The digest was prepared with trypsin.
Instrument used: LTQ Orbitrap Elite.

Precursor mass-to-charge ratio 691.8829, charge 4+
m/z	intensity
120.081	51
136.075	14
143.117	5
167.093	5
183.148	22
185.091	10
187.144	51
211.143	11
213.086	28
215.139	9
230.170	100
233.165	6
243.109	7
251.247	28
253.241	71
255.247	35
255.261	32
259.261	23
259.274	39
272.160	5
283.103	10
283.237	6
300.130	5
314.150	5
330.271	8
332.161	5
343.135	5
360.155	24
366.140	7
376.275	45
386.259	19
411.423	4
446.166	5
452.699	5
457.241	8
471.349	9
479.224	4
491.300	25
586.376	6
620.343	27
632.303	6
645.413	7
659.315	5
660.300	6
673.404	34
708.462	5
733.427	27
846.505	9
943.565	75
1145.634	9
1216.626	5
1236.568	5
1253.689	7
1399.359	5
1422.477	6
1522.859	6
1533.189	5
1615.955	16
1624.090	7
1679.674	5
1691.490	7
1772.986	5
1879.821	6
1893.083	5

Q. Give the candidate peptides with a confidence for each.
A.
1) TIGNAGYPDFISDIK[+229.1629]PILEDK[+229.1629], almost certain

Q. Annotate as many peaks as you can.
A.
tag ion 230.170
y6 943.565
a2 187.144
imm. F 120.081
y1 376.275
internal-SDIK[+229.1629] 673.404
y3 620.343
y4 733.427
y2 491.300
internal-PDF 360.155
y10 1615.955
imm. Y 136.075
y5 846.505
b2 215.139
y16-H2O²⁺ 1145.634
b5 457.241
internal-GNA 243.109
internal-DIK[+229.1629] 586.376
b7-NH3 660.300
internal-GNAG 300.130
b3 272.160
b7-H2O 659.315
b12 1236.568

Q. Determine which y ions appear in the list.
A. y1, y2, y3, y4, y5, y6 and y10.

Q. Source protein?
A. Vitellogenin (MGAL_10B083961, A0A8B6F3S5), residues 581 to 601.